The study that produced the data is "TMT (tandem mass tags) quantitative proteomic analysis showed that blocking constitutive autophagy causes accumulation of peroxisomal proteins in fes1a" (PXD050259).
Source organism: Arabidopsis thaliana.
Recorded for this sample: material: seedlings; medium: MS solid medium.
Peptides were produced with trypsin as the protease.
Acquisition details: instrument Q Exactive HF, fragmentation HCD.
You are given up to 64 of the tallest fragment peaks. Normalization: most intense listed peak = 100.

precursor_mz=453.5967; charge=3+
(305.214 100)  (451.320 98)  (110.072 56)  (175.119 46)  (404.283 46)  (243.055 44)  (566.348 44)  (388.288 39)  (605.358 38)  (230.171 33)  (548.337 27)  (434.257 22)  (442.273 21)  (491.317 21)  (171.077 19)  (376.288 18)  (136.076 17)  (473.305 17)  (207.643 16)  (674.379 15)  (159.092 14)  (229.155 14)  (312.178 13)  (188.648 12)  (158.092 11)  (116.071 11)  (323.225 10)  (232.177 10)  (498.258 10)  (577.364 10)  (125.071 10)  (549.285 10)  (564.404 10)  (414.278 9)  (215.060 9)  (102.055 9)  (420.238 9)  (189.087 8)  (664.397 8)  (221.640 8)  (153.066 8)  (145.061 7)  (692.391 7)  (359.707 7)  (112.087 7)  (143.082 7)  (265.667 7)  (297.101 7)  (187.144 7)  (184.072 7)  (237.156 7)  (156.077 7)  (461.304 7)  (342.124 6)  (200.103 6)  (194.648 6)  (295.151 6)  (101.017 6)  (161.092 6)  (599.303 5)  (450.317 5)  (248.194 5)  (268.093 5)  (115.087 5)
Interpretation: [+304.2071]-VSGGSTDK[+304.2071]
Chance of being right: 0.99
Modified residues: a TMTpro tag on the N-terminus and a TMTpro tag on K8; Precursor mass error: -1.2 ppm; Explained intensity: 41%; From protein: IAA-alanine resistance protein 1 (IAR1, Q9M647); Location: 273-280; Order taken from the database: none
Labelled peaks: tag ion at 305.214, y1 at 451.320, b1 at 404.283, y2 at 566.348, b4 at 605.358, b3 at 548.337, b2 at 491.317, a1 at 376.288, b2-H2O at 473.305, b5-H2O at 674.379, a4 at 577.364, a5 at 664.397, b5 at 692.391